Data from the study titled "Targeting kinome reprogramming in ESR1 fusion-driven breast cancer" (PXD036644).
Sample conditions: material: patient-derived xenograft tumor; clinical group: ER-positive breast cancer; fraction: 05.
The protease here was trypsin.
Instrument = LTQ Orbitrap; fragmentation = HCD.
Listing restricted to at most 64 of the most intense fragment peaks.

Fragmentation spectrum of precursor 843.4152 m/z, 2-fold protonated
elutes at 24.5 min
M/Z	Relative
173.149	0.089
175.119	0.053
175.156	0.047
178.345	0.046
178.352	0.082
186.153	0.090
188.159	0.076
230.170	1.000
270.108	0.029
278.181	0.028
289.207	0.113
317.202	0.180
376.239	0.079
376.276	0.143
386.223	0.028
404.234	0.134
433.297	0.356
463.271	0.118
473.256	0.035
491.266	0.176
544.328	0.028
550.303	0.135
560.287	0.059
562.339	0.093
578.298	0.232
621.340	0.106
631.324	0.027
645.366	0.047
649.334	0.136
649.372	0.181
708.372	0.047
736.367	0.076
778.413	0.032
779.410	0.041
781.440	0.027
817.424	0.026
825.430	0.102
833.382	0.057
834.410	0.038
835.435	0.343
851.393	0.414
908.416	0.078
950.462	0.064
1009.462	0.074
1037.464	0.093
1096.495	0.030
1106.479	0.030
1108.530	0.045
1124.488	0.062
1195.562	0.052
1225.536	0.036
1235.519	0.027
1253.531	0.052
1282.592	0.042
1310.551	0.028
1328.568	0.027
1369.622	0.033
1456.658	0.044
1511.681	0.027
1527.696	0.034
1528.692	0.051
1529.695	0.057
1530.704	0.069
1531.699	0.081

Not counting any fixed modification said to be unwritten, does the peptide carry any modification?
Yes, this peptide has a TMT 6/10/11-plex tag on the N-terminus and a TMT 6/10/11-plex tag on K13.

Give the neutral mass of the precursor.
Taking the proton mass 1.00728 off the m/z and then multiplying by 2 gives 1684.816 Da.

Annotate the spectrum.
376.28 -> y1 +K(tmt), 433.30 -> y2 +G, 562.34 -> y3 +E, 649.37 -> y4 +S, 778.41 -> y5 +E, 835.44 -> y6 +G, 950.46 -> y7 +D, 1108.53 -> y9 +AS, 1195.56 -> y10 +S, 1282.59 -> y11 +S, 1369.62 -> y12 +S, 317.20 -> b1 +(tmt)-S, 404.23 -> b2 +S, 491.27 -> b3 +S, 578.30 -> b4 +S, 649.33 -> b5 +A, 736.37 -> b6 +S, 851.39 -> b7 +D, 908.42 -> b8 +G, 1037.46 -> b9 +E, 1124.49 -> b10 +S, 1253.53 -> b11 +E, 1310.55 -> b12 +G, 544.33 -> y3-H2O, 817.42 -> y6-H2O, 386.22 -> b2-H2O, 473.26 -> b3-H2O, 560.29 -> b4-H2O, 631.32 -> b5-H2O, 833.38 -> b7-H2O, 1106.48 -> b10-H2O, 1235.52 -> b11-H2O, 289.21 -> a1, 376.24 -> a2, 463.27 -> a3, 550.30 -> a4, 621.34 -> a5, 708.37 -> a6, 1009.46 -> a9, 1096.50 -> a10, 1225.54 -> a11, 834.41 -> prec-H2O²⁺, 230.17 -> cleaved tag

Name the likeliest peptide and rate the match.
(tmt)-SSSSASDGESEGK(tmt)
How sure: 99%
Not ruled out: none in contention

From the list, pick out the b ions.
b1, b2, b3, b4, b5, b6, b7, b8, b9, b10, b11 and b12.